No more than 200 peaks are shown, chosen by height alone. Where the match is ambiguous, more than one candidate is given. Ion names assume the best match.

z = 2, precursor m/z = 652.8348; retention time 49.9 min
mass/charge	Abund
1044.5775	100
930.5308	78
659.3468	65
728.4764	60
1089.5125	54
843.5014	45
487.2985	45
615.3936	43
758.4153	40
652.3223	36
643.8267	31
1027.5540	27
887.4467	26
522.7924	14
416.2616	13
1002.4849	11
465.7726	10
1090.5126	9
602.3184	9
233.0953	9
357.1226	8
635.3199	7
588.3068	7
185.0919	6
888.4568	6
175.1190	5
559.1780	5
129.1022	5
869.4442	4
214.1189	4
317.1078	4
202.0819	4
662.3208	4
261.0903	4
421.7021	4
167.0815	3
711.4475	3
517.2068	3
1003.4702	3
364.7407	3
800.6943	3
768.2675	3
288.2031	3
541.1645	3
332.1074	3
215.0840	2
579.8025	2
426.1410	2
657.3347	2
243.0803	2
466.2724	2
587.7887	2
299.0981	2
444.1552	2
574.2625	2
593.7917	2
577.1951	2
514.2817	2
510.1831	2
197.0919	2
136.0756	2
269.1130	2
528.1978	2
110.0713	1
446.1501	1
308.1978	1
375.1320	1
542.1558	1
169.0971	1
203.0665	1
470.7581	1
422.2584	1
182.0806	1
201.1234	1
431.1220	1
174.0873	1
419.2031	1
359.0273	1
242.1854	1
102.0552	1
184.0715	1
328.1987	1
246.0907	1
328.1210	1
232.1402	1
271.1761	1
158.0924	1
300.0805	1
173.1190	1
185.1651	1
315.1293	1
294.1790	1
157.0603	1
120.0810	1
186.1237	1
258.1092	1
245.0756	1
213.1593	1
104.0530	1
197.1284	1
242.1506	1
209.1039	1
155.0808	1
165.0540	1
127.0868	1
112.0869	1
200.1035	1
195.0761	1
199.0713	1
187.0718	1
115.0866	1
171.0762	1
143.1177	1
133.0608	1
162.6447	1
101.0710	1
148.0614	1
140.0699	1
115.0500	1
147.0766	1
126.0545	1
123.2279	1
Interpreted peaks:
  175.1190 y1 +R
  288.2031 y2 +L
  416.2616 y3 +Q
  487.2985 y4 +A
  615.3936 y5 +K
  308.1978 y5++
  728.4764 y6 +L
  364.7407 y6++
  843.5014 y7 +D
  422.2584 y7++
  930.5308 y8 +S
  465.7726 y8++
  1044.5775 y9 +N
  522.7924 y9++
  588.3068 y10++ +M
  261.0903 b2 +EM
  375.1320 b3 +N
  577.1951 b5 +SD
  158.0924 y1-NH3
  271.1761 y2-NH3
  711.4475 y6-NH3
  1027.5540 y9-NH3
  514.2817 y9-NH3++
  579.8025 y10-NH3++
  243.0803 b2-H2O
  357.1226 b3-H2O
  444.1552 b4-H2O
  559.1780 b5-H2O
  102.0552 a1
  233.0953 a2
  643.8267 parent-H2O++
  174.0873 int NS-CO
  184.0715 int NS-H2O
  200.1035 int AQ
  202.0819 int NS
  203.0665 int SD
  242.1506 int QL
  242.1854 int LK
  246.0907 int MN
  299.0981 int NSD-H2O
  317.1078 int NSD
  328.1987 int KAQ
  101.0710 Q immonium
  104.0530 M immonium
  112.0869 R-NH3 immonium
  466.2724 y8++ M+1
Call: EMNSDLKAQLR (0.99)
Calculated monoisotopic mass: 1303.6554 Da
Intensity explained: 61%
Bonds covered: 10 of 10
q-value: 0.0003
Source protein: Small ribosomal subunit protein eS7 (Rps7, P62082)
Protein positions: 31-41
Measured neutral mass: 1303.655 Da
Cleavage: one end was not made by the enzyme

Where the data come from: The sample analysed here came from Mus musculus. The sample: strain: CBB6F1; material: mandible (dentary); genotype: wild type; treatment: post-mortem at 21 °C; time: 24 h post-mortem. The enzyme used for digestion was trypsin. Data were collected on Q Exactive.